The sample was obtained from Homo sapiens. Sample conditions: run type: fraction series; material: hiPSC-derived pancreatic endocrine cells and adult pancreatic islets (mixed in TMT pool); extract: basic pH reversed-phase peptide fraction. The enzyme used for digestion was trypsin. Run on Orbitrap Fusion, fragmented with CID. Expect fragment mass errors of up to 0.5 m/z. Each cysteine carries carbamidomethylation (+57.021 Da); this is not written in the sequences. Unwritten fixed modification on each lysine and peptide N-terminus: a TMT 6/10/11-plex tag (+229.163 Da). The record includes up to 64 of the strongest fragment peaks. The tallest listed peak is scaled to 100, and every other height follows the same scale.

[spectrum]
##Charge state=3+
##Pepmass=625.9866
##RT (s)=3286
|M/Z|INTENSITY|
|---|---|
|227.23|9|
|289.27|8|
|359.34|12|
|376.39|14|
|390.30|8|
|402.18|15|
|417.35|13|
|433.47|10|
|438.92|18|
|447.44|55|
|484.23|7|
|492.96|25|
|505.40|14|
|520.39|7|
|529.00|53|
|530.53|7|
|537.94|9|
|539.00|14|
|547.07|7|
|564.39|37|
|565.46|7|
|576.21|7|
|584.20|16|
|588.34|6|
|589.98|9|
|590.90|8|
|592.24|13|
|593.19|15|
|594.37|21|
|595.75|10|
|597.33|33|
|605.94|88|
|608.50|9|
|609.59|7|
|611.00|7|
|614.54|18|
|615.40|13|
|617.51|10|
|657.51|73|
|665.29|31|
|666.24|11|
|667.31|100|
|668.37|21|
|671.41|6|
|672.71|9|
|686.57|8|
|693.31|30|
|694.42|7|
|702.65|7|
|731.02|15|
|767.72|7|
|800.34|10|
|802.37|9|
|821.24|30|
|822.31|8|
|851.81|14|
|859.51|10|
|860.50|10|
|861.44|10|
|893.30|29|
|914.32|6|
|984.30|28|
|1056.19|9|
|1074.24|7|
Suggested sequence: LSQLENCHCEK
Confidence: 0.99
Mass error: -0.3 ppm | Bond coverage: 7 of 10 | Protein's organism: Homo sapiens | Observed mass: 1874.938 Da
Ion assignments:
359.34  y1-NH3
376.39  y1
505.40  y2
529.00  b7-H2O++
537.94  b7++
539.00  y6++
597.33  b8-H2O++
665.29  y3
666.24  y3 isotope
671.41  b4
686.57  b9++
767.72  y10++
800.34  b5
802.37  y4